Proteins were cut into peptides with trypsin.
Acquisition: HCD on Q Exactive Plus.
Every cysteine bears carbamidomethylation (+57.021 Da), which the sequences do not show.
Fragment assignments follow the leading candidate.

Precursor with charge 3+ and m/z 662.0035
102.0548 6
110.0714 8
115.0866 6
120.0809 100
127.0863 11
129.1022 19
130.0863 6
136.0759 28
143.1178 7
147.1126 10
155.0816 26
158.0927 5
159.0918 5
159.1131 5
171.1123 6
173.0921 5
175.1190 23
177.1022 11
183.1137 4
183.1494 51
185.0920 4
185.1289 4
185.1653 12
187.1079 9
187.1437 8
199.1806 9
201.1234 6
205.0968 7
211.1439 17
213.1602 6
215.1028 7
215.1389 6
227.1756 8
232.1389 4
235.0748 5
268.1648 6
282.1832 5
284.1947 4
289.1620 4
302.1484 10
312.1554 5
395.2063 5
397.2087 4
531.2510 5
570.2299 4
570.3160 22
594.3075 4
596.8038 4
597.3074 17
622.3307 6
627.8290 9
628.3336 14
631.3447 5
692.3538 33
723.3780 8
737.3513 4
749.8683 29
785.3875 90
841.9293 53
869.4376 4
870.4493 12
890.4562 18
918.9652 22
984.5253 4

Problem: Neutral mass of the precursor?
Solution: 1982.989 Da. Working: subtract the proton mass 1.00728 from the m/z, then multiply by 3.

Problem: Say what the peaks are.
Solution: immonium E 102.0548, immonium F 120.0809, internal GP-CO 127.0863, immonium Y 136.0759, internal GP 155.0816, y1-NH3 158.0927, y1 175.1190, a2 177.1022, internal PL-CO 183.1494, internal LA 185.1289, b2 205.0968, internal PL 211.1439, y2 232.1389, internal GPL 268.1648, internal PLA 282.1832, b3 302.1484, y3 395.2063, internal PLAD 397.2087, y9++ 570.3160, y5 622.3307, y10++ 627.8290, y11++ 692.3538, y6 723.3780, y12++ 749.8683, y13++ 785.3875, y14++ 841.9293, y7 870.4493, y15++ 890.4562, y16++ 918.9652

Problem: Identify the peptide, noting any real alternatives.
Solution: FGPLADEDRIFTNLYGR (secure, 99%)